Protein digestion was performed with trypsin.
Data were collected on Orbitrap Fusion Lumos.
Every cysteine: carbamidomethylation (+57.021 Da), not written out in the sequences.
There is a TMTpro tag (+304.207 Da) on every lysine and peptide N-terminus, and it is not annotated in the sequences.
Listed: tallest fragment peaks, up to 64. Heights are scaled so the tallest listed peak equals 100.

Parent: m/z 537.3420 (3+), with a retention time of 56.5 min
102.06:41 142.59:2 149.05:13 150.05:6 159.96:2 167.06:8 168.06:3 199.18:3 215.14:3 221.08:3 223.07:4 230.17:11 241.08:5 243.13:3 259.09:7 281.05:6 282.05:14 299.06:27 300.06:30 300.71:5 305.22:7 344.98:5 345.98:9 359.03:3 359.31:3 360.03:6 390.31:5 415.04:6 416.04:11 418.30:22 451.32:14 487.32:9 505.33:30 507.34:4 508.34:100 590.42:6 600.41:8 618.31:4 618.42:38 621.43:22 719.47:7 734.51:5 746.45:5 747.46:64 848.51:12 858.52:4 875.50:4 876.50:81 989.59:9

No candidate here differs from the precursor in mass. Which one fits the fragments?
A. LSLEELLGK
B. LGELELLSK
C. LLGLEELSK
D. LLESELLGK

The answer is A. Per candidate, the matched b and y ions number 10 for A, 2 for B, 2 for C and 8 for D.

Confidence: 99%
Marked peaks: 451.32 y1, 508.34 y2, 621.43 y3, 734.51 y4, 418.30 b1, 505.33 b2, 618.42 b3, 747.46 b4, 876.50 b5, 989.59 b6, 487.32 b2-H2O, 600.41 b3-H2O, 390.31 a1, 590.42 a3, 719.47 a4, 848.51 a5, 215.14 int. LE-CO, 241.08 int. EE-H2O, 243.13 int. LE, 259.09 int. EE, 102.06 immonium E, 305.22 tag ion